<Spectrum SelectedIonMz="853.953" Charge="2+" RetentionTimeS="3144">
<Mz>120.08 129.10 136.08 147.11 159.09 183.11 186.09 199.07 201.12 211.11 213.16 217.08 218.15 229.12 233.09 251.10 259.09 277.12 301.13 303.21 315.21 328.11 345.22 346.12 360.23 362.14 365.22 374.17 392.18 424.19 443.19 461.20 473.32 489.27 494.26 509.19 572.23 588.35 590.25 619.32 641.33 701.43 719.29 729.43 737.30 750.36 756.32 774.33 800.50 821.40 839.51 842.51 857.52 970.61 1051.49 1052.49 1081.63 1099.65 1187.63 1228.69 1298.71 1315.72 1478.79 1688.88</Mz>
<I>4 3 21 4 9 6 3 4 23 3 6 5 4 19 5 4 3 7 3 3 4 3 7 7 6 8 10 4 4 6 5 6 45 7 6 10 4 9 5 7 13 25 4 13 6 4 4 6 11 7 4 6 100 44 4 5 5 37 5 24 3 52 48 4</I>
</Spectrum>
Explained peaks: 129.10 is y1-18; 136.08 is Imm-Y; 147.11 is y1; 199.07 is internal SE-18; 201.12 is a2; 211.11 is b2-18; 213.16 is internal VL; 217.08 is internal SE; 229.12 is b2; 233.09 is internal YS-18; 251.10 is internal YS; 259.09 is internal EE; 303.21 is y2; 328.11 is internal SEE-18; 346.12 is internal SEE; 374.17 is b3-18; 392.18 is b3; 461.20 is b4-18; 473.32 is y4; 509.19 is internal YSEE; 588.35 is y5; 590.25 is b5-18; 701.43 is y6; 719.29 is b6-18; 737.30 is b6; 800.50 is y7; 839.51 is y8-18; 857.52 is y8; 970.61 is y9; 1081.63 is y10-18; 1099.65 is y10; 1228.69 is y11; 1315.72 is y12; 1478.79 is y13
Proposed sequence: EVYSEEIGVLDGIRK (firm, 99%)
Chemical formula: C75H123N19O26
Matched intensity: 76%
Bond coverage: 12 of 14
Observed mass: 1705.891 Da

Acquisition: The sample: organism: Treponema phagedenis; material: cell pellet. Protein digestion was performed with trypsin. What were the spectra measured on? Q Exactive.